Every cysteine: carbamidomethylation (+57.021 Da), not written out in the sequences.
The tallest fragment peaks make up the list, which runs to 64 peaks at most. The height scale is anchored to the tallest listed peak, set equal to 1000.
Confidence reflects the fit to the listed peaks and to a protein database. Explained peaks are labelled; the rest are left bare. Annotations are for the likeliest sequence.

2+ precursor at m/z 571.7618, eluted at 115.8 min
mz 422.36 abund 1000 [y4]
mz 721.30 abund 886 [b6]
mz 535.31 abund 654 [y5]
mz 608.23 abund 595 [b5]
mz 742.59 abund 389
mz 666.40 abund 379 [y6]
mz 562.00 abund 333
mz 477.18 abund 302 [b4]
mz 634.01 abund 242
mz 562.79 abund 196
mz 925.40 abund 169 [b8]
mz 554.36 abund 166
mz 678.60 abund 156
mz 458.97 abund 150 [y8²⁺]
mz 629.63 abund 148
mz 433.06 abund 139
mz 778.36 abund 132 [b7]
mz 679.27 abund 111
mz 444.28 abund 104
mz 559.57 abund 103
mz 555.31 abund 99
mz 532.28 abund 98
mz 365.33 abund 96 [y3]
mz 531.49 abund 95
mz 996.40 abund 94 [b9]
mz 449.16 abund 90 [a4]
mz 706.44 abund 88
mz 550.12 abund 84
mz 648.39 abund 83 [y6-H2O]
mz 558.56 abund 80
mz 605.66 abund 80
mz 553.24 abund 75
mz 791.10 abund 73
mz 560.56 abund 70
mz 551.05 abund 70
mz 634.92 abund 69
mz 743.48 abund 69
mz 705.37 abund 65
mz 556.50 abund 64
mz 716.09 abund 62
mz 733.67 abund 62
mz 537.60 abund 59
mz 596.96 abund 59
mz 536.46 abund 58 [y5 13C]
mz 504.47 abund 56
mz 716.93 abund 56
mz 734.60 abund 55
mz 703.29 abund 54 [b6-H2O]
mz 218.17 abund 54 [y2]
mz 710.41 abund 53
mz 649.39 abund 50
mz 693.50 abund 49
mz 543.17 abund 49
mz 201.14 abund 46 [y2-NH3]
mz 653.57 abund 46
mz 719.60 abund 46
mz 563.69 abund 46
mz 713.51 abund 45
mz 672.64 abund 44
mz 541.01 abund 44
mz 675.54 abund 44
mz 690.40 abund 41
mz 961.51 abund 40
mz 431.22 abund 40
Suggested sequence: [Gln->pyro-Glu]-QDSYMLGFAK
Confidence: 99%
Modified residues: cyclisation to pyroglutamate on the N-terminus; Chemical formula: C52H75N11O16S; Calculated monoisotopic mass: 1141.5114 Da; Bond coverage: 7 of 9; Neutral mass: 1141.509 Da

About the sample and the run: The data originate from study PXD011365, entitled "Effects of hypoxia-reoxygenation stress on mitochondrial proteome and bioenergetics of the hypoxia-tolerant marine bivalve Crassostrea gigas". Organism: Magallana gigas. Sample details: material: gill mitochondria; extract: phosphoprotein-enriched mitochondrial proteins. The enzyme used for digestion was trypsin. Ions fragmented via CID. MS2 resolution: low (0.5 m/z tolerance).